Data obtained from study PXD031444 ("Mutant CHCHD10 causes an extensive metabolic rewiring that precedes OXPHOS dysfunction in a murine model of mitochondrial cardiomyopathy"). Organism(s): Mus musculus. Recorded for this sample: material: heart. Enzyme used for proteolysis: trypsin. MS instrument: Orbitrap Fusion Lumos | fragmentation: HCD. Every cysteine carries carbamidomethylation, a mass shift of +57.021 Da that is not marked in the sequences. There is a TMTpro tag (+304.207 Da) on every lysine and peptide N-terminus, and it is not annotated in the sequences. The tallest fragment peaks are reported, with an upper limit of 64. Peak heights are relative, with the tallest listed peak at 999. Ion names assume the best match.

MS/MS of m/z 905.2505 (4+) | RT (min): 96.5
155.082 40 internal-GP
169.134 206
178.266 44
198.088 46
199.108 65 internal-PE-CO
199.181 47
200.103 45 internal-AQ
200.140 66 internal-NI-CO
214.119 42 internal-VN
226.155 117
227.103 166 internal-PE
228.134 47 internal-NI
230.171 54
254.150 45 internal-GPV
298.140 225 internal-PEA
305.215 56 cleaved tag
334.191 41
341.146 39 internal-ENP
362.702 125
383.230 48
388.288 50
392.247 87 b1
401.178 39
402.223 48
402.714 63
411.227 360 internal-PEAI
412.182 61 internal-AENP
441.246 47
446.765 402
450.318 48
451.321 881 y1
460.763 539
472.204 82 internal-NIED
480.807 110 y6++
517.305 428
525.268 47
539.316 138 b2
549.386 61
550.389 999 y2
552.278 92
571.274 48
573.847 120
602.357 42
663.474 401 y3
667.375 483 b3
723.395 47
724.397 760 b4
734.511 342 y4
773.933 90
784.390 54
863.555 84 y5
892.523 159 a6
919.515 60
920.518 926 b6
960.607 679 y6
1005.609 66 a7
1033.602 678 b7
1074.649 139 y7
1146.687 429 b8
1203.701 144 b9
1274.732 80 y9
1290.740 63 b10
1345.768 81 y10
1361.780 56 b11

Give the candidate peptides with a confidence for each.
* SFQGPVLIGSAQGGVNIEDVAAENPEAIVK (0.99)

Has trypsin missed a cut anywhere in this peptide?
Missed sites: 0.

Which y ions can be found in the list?
y1, y2, y3, y4, y5, y6, y7, y9 and y10.

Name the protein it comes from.
Succinate--CoA ligase [ADP-forming] subunit beta, mitochondrial (Sucla2, Q9Z2I9), residues 176 to 205.

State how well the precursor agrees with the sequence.
Theory gives m/z 905.2472; the error is then +3.6 ppm.